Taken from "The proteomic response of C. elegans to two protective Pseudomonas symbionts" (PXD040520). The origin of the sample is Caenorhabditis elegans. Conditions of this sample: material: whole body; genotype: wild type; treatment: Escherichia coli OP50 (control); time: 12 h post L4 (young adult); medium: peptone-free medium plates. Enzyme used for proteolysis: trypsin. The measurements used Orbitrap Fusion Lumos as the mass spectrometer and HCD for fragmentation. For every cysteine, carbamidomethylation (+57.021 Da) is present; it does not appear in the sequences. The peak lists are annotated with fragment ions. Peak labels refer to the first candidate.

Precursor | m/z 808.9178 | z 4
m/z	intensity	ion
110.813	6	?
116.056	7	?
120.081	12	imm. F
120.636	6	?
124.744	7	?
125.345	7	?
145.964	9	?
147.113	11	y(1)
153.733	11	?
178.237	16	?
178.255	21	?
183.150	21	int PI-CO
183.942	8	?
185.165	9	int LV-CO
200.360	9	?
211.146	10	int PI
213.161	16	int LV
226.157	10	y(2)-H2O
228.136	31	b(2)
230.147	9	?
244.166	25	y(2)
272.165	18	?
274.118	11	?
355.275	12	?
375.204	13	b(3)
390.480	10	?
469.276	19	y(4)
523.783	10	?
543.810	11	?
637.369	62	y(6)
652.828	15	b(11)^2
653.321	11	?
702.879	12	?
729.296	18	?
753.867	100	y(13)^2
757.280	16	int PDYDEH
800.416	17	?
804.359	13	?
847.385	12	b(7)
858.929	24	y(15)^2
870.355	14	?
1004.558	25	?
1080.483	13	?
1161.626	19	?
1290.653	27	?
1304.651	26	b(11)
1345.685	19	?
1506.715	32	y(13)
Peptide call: INFVEDEITKDLVPIPDYDEHIPAPQPK (0.90)
Molecular formula: C148H226N34O47; Theoretical neutral mass: 3231.6340 Da; Precursor error: +2.5 ppm; Explained intensity: 55%